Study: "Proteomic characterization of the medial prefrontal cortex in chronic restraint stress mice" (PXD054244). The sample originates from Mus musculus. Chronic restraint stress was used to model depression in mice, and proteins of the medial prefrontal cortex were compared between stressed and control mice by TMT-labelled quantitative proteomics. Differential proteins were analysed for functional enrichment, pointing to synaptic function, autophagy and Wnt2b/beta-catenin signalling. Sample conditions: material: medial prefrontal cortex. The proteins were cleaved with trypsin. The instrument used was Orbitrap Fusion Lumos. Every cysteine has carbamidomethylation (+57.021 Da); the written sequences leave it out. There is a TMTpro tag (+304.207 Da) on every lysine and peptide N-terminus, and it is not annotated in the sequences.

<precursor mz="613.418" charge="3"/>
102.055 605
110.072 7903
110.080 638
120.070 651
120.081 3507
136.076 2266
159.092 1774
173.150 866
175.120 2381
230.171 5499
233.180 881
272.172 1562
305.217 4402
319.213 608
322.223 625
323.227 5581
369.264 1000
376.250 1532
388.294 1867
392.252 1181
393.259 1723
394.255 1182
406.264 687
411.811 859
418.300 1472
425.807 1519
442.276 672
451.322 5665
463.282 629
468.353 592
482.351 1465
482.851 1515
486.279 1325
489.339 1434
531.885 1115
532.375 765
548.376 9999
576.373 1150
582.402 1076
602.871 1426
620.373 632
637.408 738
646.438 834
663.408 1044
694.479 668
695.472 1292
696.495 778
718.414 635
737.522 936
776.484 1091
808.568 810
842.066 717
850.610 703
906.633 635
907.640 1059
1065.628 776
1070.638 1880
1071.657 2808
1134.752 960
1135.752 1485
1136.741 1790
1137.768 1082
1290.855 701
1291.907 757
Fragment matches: 451.32 is y1+, 548.38 is y2+, 663.41 is y3+, 776.48 is y4+, 737.52 is b1+, 369.26 is b1++, 850.61 is b2+, 425.81 is b2++, 482.35 is b3++, 531.89 is b4++, 1290.86 is b6+, 694.48 is b7++, 305.22 is cleaved tag, 482.85 is b3++ isotope
Plausible peptides:
1. KLIVLDPK 99%
Mods: only the fixed ones
Theoretical neutral mass: 1837.2222 Da
Explained intensity: 30%
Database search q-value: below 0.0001
Protein: Calcium/calmodulin-dependent protein kinase type IV (Camk4, P08414)
Species: Mus musculus
Observed mass: 1837.232 Da
Stretches of unproven order: none